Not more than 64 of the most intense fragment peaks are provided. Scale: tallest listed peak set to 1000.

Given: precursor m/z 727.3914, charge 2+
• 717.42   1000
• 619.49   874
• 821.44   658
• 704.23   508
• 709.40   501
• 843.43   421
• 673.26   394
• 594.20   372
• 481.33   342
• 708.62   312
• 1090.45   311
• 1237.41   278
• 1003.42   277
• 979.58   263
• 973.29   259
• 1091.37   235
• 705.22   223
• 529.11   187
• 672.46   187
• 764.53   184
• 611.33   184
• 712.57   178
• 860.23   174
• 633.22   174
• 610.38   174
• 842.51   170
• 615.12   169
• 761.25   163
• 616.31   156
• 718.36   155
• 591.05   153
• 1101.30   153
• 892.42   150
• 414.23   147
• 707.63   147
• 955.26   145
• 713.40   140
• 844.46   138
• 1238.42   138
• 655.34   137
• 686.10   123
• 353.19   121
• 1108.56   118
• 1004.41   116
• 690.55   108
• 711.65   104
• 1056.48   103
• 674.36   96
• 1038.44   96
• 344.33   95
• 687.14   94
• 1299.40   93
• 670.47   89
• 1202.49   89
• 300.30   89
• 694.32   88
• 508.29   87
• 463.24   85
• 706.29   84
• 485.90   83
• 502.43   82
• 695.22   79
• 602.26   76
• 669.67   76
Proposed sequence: TMLESAGGLIQTAR[+6.0201]
Confidence: 99%
Modifications: a heavy SILAC label on R14
Precursor error: -1.3 ppm
Backbone bonds with an ion: 11 of 13
Species: Mus musculus
Order not fixed by the main ion series: T1-M2, A13-R14
Assigned peaks:
y3+: 353.19
y4-H2O+: 463.24
y4+: 481.33
y5+: 594.20
y12-H2O++: 602.26
y12++: 611.33
b6-H2O+: 615.12
b6+: 633.22
y6+: 707.63
y7+: 764.53
y8+: 821.44
b9+: 860.23
y9+: 892.42
b10+: 973.29
y10+: 979.58
y11+: 1108.56
b12+: 1202.49

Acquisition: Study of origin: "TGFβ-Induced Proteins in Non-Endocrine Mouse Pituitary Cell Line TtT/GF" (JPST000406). The sample was sourced from Mus musculus. Sample conditions: strain: TtT/GF; material: cultured cells; silac mix: vehicle (light) and TGFβ (heavy); fraction: fraction 10. The proteins underwent trypsin digestion. The instrument used was LTQ Orbitrap. Fragment tolerance: 0.5 m/z.